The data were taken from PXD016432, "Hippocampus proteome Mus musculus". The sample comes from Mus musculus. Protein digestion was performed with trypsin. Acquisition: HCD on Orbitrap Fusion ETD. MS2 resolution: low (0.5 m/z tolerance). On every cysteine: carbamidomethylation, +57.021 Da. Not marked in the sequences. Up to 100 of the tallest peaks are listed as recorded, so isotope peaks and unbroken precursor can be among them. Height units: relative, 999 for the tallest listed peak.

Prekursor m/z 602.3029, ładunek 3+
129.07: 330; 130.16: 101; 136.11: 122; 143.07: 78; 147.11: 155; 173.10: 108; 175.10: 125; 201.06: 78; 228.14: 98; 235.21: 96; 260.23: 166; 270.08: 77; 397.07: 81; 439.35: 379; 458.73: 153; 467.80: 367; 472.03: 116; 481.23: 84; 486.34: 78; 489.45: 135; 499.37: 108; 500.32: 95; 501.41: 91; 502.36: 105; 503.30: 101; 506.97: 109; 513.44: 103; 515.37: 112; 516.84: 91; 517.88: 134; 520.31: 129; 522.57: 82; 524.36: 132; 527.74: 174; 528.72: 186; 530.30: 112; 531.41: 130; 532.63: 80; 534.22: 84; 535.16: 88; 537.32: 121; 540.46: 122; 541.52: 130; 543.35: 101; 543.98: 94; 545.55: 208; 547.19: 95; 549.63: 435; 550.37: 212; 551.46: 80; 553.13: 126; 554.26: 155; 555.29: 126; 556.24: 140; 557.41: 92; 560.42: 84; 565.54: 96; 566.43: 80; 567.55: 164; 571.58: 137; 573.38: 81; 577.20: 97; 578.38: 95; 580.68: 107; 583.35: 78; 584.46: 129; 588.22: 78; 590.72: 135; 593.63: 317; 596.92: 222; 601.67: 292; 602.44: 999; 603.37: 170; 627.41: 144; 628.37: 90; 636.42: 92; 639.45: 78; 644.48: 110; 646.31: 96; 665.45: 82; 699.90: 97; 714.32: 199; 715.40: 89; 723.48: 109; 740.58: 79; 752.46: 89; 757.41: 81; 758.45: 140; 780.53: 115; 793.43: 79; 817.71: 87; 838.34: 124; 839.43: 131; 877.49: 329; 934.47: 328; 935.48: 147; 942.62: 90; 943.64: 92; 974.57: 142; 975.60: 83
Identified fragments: nothing assigned
Best match: unassigned